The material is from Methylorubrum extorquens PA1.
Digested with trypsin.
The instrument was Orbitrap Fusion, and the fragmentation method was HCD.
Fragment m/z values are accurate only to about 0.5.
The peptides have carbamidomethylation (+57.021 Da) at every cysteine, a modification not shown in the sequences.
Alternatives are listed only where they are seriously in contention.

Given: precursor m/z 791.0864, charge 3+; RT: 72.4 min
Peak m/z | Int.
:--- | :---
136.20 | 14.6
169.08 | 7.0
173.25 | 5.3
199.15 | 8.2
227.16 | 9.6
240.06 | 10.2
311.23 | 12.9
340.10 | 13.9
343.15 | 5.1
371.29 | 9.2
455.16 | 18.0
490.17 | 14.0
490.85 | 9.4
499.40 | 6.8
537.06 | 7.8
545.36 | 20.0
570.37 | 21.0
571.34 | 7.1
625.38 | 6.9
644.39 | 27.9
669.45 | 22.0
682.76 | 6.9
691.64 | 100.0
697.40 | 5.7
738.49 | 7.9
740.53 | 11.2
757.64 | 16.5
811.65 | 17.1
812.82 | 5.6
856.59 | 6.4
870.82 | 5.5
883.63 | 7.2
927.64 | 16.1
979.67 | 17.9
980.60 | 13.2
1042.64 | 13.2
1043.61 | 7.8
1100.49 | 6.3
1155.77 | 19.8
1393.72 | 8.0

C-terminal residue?
Arginine, written R.

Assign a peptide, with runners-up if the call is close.
TADGLRIEPFYEPAAAVAQPVR
Posterior probability: 0.99
Alternatives: none

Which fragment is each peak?
mz,ion
371.29,y3
499.40,y4
570.37,y5
669.45,y6
740.53,y7
811.65,y8
979.67,y10
1042.64,y19++
757.64,y21+++
856.59,b8
136.20,Imm-Y
571.34,y5 iso1
812.82,y8 iso1
980.60,y10 iso1

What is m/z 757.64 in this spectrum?
The signal at m/z 757.64 is annotated y21+++: the last 21 residues (ADGLRIEPFYEPAAAVAQPVR), charge 3+.